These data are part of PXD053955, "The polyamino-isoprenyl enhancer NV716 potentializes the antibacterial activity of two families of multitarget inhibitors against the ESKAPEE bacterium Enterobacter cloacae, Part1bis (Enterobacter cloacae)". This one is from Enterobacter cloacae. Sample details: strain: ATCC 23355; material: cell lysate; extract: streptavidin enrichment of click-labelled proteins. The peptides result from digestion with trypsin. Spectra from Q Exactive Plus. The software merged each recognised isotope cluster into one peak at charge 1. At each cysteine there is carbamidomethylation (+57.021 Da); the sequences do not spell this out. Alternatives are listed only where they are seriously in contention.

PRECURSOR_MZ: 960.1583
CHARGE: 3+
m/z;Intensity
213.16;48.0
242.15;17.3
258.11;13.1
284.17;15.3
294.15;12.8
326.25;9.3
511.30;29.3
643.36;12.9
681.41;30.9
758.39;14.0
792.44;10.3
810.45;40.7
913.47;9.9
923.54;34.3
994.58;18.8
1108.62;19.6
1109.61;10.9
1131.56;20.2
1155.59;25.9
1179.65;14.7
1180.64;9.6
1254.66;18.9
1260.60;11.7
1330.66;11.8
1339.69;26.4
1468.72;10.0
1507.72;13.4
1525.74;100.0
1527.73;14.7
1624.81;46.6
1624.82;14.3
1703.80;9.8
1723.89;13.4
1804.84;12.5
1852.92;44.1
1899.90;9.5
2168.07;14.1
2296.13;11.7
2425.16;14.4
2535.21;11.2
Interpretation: VLLQEQSDIEVVGECANAIEGIGAVHK
Assignment confidence: very high, 99%
Other possibilities: n/a
Elemental formula: C123H204N34O43S | Mass error: -0.4 ppm | Explained intensity: 78% | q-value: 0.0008 | Protein match: Transcriptional regulatory protein BtsR (yehT, A0A7H8UEY3) | Residues: 19-45 | Species: Enterobacter cloacae | Stretches of unproven order: V1-L2, Q4-E5, S7-D8, G21-I22, G23-V25, H26-K27
Matched peaks: 1525.74 is y15, 213.16 is b2, 1624.81 is y16, 1852.92 is y18, 810.45 is y8, 923.54 is y9, 681.41 is y7, 511.30 is y5, 1339.69 is y13, 1155.59 is b10, 1108.62 is y11, 1254.66 is b11, 994.58 is y10, 242.15 is internal LQ, 284.17 is y2, 1179.65 is y12, 2168.07 is y21, 1723.89 is y17, 1507.72 is y15-H2O, 258.11 is internal QE, 2296.13 is y22, 2535.21 is y24-H2O, 792.44 is y8-H2O, 1468.72 is y14, 913.47 is b8, 326.25 is b3